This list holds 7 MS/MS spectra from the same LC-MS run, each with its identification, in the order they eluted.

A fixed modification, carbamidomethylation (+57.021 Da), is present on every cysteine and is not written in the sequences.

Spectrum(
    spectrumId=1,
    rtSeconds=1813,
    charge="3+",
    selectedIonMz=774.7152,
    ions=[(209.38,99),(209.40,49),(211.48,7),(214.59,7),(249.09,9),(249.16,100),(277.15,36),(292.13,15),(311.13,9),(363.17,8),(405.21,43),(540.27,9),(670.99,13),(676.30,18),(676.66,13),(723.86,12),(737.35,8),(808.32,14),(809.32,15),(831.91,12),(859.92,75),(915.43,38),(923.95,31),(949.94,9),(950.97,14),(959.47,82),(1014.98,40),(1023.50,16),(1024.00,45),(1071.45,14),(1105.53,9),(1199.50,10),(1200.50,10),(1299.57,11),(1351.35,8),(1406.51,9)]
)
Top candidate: LYQAQGNTAGSDRTQEKLDNL
Probability correct: 0.90
Fragment matches: 723.86: y13++, 859.92: y16++ +GNT, 923.95: y17++ +Q, 959.47: y18++ +A, 1023.50: y19++ +Q, 277.15: b2+ +LY, 405.21: b3+ +Q, 915.43: y17-NH3++, 1014.98: y19-NH3++, 249.16: a2+, 292.13: int(YQ), 363.17: int(YQA)

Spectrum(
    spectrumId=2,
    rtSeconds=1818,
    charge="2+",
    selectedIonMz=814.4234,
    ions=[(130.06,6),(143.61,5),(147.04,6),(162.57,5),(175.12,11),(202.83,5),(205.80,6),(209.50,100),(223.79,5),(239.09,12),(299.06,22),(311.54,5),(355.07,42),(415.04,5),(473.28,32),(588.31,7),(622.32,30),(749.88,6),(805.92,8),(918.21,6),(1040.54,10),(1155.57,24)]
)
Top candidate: IVGDRQELEDNLAR
Probability correct: 0.90
Fragment matches: 175.12: y1+ +R, 473.28: y4+ +NLA, 588.31: y5+ +D, 622.32: y10++, 1040.54: b9+, 1155.57: b10+ +D, 805.92: precursor-NH3++

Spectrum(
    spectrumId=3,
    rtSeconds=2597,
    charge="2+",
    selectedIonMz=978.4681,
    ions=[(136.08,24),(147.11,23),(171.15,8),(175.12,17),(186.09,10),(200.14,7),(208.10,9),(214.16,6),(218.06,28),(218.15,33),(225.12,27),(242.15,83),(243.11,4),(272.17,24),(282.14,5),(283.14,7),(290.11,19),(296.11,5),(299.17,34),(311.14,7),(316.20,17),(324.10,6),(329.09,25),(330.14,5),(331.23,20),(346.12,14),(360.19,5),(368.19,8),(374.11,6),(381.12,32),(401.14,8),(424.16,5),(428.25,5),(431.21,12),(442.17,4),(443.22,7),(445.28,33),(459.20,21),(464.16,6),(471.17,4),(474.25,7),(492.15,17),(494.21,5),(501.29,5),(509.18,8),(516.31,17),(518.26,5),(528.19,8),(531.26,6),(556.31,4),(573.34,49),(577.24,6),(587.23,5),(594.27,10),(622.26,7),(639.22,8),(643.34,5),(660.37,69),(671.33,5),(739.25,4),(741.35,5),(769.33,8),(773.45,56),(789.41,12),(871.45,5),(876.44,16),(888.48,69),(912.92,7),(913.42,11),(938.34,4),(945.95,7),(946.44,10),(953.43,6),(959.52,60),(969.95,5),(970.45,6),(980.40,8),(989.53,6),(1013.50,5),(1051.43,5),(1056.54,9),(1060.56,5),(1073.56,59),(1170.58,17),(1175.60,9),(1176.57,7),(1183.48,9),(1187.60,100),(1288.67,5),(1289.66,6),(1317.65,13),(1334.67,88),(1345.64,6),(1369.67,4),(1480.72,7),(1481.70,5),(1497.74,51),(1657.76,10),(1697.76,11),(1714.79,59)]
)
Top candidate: LQGCYFNNADLSGANLAK
Probability correct: 0.99
Fragment matches: 147.11: y1+ +K, 218.15: y2+ +A, 331.23: y3+ +L, 445.28: y4+ +N, 516.31: y5+ +A, 573.34: y6+ +G, 660.37: y7+ +S, 773.45: y8+ +L, 888.48: y9+ +D, 959.52: y10+ +A, 1073.56: y11+ +N, 1187.60: y12+ +N, 1334.67: y13+ +F, 1497.74: y14+ +Y, 1657.76: y15+ +C, 1714.79: y16+ +G, 242.15: b2+ +LQ, 299.17: b3+ +G, 459.20: b4+ +C, 622.26: b5+ +Y, 769.33: b6+ +F, 1183.48: b10+, 200.14: y2-H2O+, 428.25: y4-NH3+, 556.31: y6-NH3+, 643.34: y7-NH3+, 871.45: y9-NH3+, 1056.54: y11-NH3+, 1170.58: y12-NH3+, 1317.65: y13-NH3+, 1480.72: y14-NH3+, 1697.76: y16-NH3+, 912.92: y17-H2O++, 913.42: y17-NH3++, 225.12: b2-NH3+, 282.14: b3-NH3+, 442.17: b4-NH3+, 1051.43: b9-NH3+, 214.16: a2+, 431.21: a4+, 594.27: a5+, 969.95: precursor-NH3++, 186.09: int(QG), 218.06: int(GC), 243.11: int(GAN), 283.14: int(YF-CO), 296.11: int(CY-CO), 311.14: int(YF), 324.10: int(CY), 330.14: int(SGAN), 346.12: int(QGC), 381.12: int(GCY), 471.17: int(CYF), 509.18: int(QGCY), 528.19: int(GCYF), 136.08: imm. Y, 970.45: precursor-NH3++ isotope

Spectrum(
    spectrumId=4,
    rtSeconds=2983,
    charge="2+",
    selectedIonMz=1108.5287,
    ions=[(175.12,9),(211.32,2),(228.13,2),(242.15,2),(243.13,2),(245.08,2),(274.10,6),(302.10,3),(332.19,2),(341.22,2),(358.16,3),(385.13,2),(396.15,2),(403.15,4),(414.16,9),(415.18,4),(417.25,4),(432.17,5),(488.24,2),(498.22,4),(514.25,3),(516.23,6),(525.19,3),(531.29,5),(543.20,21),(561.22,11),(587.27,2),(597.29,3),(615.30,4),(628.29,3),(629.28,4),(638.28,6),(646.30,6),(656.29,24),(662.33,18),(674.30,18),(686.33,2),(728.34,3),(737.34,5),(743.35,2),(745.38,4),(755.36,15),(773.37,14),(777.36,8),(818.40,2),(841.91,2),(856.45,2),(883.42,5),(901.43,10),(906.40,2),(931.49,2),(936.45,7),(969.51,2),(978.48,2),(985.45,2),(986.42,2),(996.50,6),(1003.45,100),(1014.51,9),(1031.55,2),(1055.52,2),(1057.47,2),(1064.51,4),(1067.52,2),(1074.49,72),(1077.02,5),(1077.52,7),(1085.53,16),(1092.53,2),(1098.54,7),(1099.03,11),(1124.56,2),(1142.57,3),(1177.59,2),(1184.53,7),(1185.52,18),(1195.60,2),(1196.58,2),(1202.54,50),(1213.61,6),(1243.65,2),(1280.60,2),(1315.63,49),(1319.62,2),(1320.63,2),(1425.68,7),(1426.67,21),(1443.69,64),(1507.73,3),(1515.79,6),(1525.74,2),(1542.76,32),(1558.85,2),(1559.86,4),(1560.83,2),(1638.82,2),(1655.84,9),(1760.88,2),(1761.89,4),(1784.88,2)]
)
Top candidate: SATGDELVQLQAPEDMNLER
Probability correct: 0.99
Fragment matches: 175.12: y1+ +R, 417.25: y3+ +LE, 531.29: y4+ +N, 662.33: y5+ +M, 777.36: y6+ +D, 906.40: y7+ +E, 1003.45: y8+ +P, 1074.49: y9+ +A, 1202.54: y10+ +Q, 1315.63: y11+ +L, 1443.69: y12+ +Q, 1542.76: y13+ +V, 1655.84: y14+ +L, 1784.88: y15+ +E, 432.17: b5+, 561.22: b6+ +E, 674.30: b7+ +L, 773.37: b8+ +V, 901.43: b9+ +Q, 1014.51: b10+ +L, 1142.57: b11+ +Q, 1213.61: b12+ +A, 985.45: y8-H2O+, 986.42: y8-NH3+, 1057.47: y9-NH3+, 1184.53: y10-H2O+, 1185.52: y10-NH3+, 1425.68: y12-H2O+, 1426.67: y12-NH3+, 1525.74: y13-NH3+, 1638.82: y14-NH3+, 414.16: b5-H2O+, 543.20: b6-H2O+, 656.29: b7-H2O+, 755.36: b8-H2O+, 883.42: b9-H2O+, 996.50: b10-H2O+, 1124.56: b11-H2O+, 1195.60: b12-H2O+, 1196.58: b12-NH3+, 646.30: a7+, 745.38: a8+, 228.13: int(VQ), 242.15: int(QL), 243.13: int(EL), 245.08: int(DE), 274.10: int(TGD), 302.10: int(GDE), 341.22: int(LVQ), 358.16: int(DEL), 403.15: int(TGDE), 415.18: int(GDEL)

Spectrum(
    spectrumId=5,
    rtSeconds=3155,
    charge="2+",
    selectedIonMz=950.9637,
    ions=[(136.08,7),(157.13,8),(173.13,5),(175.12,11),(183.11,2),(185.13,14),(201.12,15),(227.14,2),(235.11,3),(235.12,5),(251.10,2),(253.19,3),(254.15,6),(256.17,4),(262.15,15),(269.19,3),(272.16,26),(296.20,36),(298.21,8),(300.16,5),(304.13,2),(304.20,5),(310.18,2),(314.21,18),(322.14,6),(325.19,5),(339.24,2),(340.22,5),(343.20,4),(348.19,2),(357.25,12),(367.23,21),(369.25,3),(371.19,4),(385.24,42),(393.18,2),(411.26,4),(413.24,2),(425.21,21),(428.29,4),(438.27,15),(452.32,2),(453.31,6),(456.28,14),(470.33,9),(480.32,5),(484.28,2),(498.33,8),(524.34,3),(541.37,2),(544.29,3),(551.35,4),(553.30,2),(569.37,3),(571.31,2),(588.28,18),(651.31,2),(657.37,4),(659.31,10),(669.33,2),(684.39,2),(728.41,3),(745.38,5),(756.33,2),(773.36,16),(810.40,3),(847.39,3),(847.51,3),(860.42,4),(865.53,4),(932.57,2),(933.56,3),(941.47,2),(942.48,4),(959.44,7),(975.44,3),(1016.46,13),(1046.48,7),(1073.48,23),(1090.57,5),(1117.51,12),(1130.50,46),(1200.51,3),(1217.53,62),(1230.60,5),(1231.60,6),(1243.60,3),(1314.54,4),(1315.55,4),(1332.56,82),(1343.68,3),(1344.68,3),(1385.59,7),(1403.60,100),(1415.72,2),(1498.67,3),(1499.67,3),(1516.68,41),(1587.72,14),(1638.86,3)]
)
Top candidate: LSLALADSGGGWNAYYSR
Probability correct: 0.99
Fragment matches: 175.12: y1+ +R, 262.15: y2+ +S, 425.21: y3+ +Y, 588.28: y4+ +Y, 659.31: y5+ +A, 773.36: y6+ +N, 959.44: y7+ +W, 1016.46: y8+ +G, 1073.48: y9+ +G, 1130.50: y10+ +G, 1217.53: y11+ +S, 1332.56: y12+ +D, 1403.60: y13+ +A, 1516.68: y14+ +L, 1587.72: y15+ +A, 201.12: b2+ +LS, 314.21: b3+ +L, 385.24: b4+ +A, 498.33: b5+ +L, 569.37: b6+ +A, 684.39: b7+ +D, 756.33: y6-NH3+, 1200.51: y11-NH3+, 1314.54: y12-H2O+, 1385.59: y13-H2O+, 1498.67: y14-H2O+, 1499.67: y14-NH3+, 183.11: b2-H2O+, 296.20: b3-H2O+, 367.23: b4-H2O+, 480.32: b5-H2O+, 551.35: b6-H2O+, 173.13: a2+, 357.25: a4+, 470.33: a5+, 541.37: a6+, 157.13: int(LA-CO), 185.13: int(LA), 235.11: int(AY), 251.10: int(YS), 254.15: int(SLA-H2O), 256.17: int(ALA), 272.16: int(SLA), 298.21: int(LAL), 300.16: int(LAD), 369.25: int(LALA), 371.19: int(ALAD), 136.08: imm. Y, 1315.55: y12-H2O+ isotope

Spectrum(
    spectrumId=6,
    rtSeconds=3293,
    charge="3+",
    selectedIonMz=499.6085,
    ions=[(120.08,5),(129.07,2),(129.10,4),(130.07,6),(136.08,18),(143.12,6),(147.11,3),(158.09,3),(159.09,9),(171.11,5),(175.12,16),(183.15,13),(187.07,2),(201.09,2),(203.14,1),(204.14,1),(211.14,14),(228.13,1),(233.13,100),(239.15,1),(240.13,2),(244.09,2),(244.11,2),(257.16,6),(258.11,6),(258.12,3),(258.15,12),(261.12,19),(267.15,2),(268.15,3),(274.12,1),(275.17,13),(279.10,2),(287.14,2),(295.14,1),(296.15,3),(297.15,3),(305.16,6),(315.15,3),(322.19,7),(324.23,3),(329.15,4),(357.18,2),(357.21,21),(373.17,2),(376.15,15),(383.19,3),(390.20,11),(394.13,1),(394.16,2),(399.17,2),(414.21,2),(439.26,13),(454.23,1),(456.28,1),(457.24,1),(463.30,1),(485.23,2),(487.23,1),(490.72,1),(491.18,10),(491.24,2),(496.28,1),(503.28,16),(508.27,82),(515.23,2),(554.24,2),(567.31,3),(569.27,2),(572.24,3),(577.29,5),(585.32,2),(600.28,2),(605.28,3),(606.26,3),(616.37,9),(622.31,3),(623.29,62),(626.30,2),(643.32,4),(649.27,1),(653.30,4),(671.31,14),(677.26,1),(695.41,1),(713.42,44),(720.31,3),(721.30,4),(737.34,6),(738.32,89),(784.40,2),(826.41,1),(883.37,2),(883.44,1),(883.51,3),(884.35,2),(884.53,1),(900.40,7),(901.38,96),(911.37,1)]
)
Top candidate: VAGEAWGLPLIDQK
Probability correct: 0.99
Fragment matches: 147.11: y1+ +K, 275.17: y2+ +Q, 390.20: y3+ +D, 503.28: y4+ +I, 616.37: y5+ +L, 713.42: y6+ +P, 357.21: y6++, 171.11: b2+ +VA, 228.13: b3+ +G, 357.18: b4+ +E, 671.31: b7+ +AWG, 784.40: b8+ +L, 129.10: y1-H2O+, 257.16: y2-H2O+, 258.15: y2-NH3+, 373.17: y3-NH3+, 695.41: y6-H2O+, 653.30: b7-H2O+, 143.12: a2+, 643.32: a7+, 159.09: imm. W

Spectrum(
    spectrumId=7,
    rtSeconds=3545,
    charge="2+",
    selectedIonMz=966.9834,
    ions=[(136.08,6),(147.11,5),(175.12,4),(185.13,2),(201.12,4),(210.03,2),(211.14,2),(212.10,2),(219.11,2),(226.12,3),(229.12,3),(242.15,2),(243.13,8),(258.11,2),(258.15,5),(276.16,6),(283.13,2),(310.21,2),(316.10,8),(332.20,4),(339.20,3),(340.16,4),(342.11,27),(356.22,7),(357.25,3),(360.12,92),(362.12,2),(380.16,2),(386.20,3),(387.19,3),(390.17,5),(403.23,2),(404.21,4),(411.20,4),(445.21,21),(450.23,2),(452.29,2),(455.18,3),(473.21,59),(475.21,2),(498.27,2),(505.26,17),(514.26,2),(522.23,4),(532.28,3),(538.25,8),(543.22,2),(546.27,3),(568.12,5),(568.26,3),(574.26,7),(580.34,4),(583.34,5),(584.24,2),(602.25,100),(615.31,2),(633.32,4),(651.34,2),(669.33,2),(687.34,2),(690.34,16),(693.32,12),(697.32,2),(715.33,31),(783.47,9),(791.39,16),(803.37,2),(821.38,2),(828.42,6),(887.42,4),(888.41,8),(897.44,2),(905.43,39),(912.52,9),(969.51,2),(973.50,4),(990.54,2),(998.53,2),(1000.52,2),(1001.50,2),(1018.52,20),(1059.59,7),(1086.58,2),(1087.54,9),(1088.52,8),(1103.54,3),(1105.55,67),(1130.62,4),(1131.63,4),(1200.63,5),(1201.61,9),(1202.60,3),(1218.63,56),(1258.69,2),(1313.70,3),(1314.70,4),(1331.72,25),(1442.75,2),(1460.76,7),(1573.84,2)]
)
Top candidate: [Gln->pyro-Glu]-QTM[Oxidation]LEILSLNTGQTQEK
Probability correct: 0.99
Fragment matches: 147.11: y1+ +K, 276.16: y2+ +E, 404.21: y3+ +Q, 505.26: y4+ +T, 633.32: y5+ +Q, 690.34: y6+ +G, 791.39: y7+ +T, 905.43: y8+ +N, 1018.52: y9+ +L, 1105.55: y10+ +S, 1218.63: y11+ +L, 1331.72: y12+ +I, 1460.76: y13+ +E, 1573.84: y14+ +L, 360.12: b3+ +[Gln->pyro-Glu]-QTM[Oxidation], 473.21: b4+ +L, 602.25: b5+ +E, 715.33: b6+ +I, 828.42: b7+ +L, 258.15: y2-H2O+, 386.20: y3-H2O+, 387.19: y3-NH3+, 615.31: y5-H2O+, 887.42: y8-H2O+, 888.41: y8-NH3+, 1000.52: y9-H2O+, 1001.50: y9-NH3+, 1087.54: y10-H2O+, 1088.52: y10-NH3+, 1200.63: y11-H2O+, 1201.61: y11-NH3+, 1313.70: y12-H2O+, 1314.70: y12-NH3+, 1442.75: y13-H2O+, 342.11: b3-H2O+, 538.25: b5-CH4SO+, 584.24: b5-H2O+, 651.34: b6-CH4SO+, 697.32: b6-H2O+, 897.44: b8-H2O+, 445.21: a4+, 574.26: a5+, 687.34: a6+, 201.12: int(LS), 243.13: int(LE), 258.11: int(QE), 356.22: int(LEI), 390.17: int(M[Oxidation]LE)

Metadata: Taxon: Synechocystis sp. PCC 6803 substr. GT-I. Digestion: trypsin. The spectra come from Q Exactive HF, and fragmentation was by HCD.